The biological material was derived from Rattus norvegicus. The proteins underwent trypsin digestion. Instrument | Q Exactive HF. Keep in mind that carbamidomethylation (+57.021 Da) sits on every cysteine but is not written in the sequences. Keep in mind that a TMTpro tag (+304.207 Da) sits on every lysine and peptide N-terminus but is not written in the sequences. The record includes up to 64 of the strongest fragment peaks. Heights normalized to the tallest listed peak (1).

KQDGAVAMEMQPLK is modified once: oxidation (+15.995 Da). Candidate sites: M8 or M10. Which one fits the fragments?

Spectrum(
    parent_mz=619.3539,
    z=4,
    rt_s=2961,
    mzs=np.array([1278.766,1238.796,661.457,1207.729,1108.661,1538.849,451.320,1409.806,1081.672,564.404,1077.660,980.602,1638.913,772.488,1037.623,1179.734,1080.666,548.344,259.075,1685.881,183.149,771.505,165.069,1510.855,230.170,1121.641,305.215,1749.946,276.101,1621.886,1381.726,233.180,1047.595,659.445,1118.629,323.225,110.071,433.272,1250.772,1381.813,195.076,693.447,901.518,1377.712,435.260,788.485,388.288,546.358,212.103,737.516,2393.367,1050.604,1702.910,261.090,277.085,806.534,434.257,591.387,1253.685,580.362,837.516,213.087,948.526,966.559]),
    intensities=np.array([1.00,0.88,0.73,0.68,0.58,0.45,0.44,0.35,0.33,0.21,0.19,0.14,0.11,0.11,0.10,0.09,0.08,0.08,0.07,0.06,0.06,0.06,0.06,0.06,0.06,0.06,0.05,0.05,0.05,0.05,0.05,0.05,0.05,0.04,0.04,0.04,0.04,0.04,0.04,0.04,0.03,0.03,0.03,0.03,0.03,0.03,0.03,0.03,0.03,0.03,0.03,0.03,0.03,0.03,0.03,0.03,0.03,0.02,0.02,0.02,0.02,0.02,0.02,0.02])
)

Position of the modification: M10. Written out: KQDGAVAMEM(ox)QPLK. Ion(s) b8 at 1409.806 and b9 at 1538.849: match for M10, no match for M8.

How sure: high
Peak annotations: 259.08: internal-EM(ox)-H2O, 261.09: internal-ME, 276.10: internal-M(ox)Q, 277.09: internal-EM(ox), 305.22: intact tag, 451.32: y1, 564.40: y2, 661.46: y3, 737.52: b1, 771.51: y4-H2O, 772.49: y4-NH3, 980.60: b3, 1037.62: b4, 1080.67: a5, 1108.66: b5, 1179.73: a6, 1207.73: b6, 1250.77: a7, 1278.77: b7, 1381.81: a8, 1409.81: b8, 1510.86: a9, 1538.85: b9, 1621.89: b10-CH4SO, 1685.88: b10, 1749.95: b11-CH4SO